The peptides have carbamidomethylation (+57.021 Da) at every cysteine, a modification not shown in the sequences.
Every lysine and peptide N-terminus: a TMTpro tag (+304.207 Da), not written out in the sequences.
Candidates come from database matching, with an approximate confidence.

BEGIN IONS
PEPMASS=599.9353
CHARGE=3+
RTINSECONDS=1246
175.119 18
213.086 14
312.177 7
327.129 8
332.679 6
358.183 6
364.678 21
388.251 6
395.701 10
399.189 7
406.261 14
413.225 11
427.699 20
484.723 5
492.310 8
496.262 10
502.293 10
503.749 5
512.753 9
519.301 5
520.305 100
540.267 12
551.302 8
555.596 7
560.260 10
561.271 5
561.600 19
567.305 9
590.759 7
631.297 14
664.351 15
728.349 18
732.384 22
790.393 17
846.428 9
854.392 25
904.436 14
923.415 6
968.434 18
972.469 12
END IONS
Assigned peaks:
| m/z | ion |
|---|---|
| 520.305 | b2 |
| 854.392 | y8-H3PO4 |
| 732.384 | b4 |
| 364.678 | y6++ |
| 427.699 | y8-H3PO4++ |
| 175.119 | y1 |
| 728.349 | y6 |
| 968.434 | y9-H3PO4 |
| 664.351 | y6-CH4SO |
| 213.086 | PD internal |
| 631.297 | y5 |
| 406.261 | b1 |
| 972.469 | b7-H3PO4 |
| 413.225 | y3 |
| 560.260 | y4 |
| 502.293 | b2-H2O |
| 496.262 | y4-CH4SO |
| 846.428 | b5 |
| 492.310 | a2 |
| 327.129 | NPD internal |
| 399.189 | y7-H3PO4++ |
| 312.177 | y2 |
| 590.759 | y11-H3PO4++ |
| 332.679 | y6-CH4SO++ |
| 484.723 | y9-H3PO4++ |
Possible identities:
#1 TNPDNGS[+79.9663]PAM[+15.9949]THR	99%
Matched intensity: 75% | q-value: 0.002 | Protein match: Electrogenic sodium bicarbonate cotransporter 1 (SLC4A4, Q9Y6R1) | Termini: one end was not made by the enzyme | Stretches of unproven order: P3-D4, G6-S7

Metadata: The origin of the sample is Homo sapiens. Sample conditions: run type: fraction series; extract: Fe-NTA phosphopeptide enrichment; fraction: 7. The digest was prepared with trypsin. Acquisition details: instrument Orbitrap Ascend, fragmentation HCD.